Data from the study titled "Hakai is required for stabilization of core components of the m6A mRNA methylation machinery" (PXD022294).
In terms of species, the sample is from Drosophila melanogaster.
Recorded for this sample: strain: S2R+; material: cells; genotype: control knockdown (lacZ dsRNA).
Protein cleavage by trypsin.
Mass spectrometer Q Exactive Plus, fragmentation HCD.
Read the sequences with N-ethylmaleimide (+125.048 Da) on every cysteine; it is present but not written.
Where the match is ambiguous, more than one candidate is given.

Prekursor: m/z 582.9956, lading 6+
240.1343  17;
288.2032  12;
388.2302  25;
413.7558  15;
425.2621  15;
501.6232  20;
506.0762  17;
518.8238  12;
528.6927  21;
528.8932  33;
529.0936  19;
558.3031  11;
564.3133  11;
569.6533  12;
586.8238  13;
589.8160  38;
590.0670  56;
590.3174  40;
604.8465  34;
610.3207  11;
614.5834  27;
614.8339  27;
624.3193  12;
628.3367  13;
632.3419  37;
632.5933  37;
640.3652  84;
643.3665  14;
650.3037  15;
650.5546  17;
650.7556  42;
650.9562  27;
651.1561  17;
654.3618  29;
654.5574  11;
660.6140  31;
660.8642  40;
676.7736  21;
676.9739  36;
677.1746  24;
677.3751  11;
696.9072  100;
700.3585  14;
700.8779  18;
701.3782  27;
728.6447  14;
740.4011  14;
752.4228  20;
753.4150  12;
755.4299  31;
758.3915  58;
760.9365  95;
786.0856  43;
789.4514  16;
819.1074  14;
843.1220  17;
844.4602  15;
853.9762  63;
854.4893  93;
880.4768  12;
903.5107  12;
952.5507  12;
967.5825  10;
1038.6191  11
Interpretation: LLEKVDGVLAVHEFHVWQLAGDRIIASAHIR
Confidence: 0.99
PTMs: none
Formula: C160H254N46O42
Monoisotopic mass: 3491.9154 Da
Mass error: +4.2 ppm
Backbone bonds with an ion: 16 of 30
Protein: Zinc transporter 63C, isoform F (ZnT63C, M9PEG6)
Residues: 276-306
Protein's organism: Drosophila melanogaster
Fragment annotation: y2 (288.2032); y3 (425.2621); y9++ (518.8238); y15+++ (569.6533); y11++ (604.8465); y12++ (640.3652); y6 (654.3618); y13++ (696.9072); y19+++ (740.4011); y14-NH3++ (752.4228); b7 (755.4299); y14++ (760.9365); y20+++ (786.0856); y21+++ (819.1074); b15++ (844.4602); y15++ (853.9762); y23+++ (880.4768); y16++ (903.5107); b9 (967.5825); b10 (1038.6191)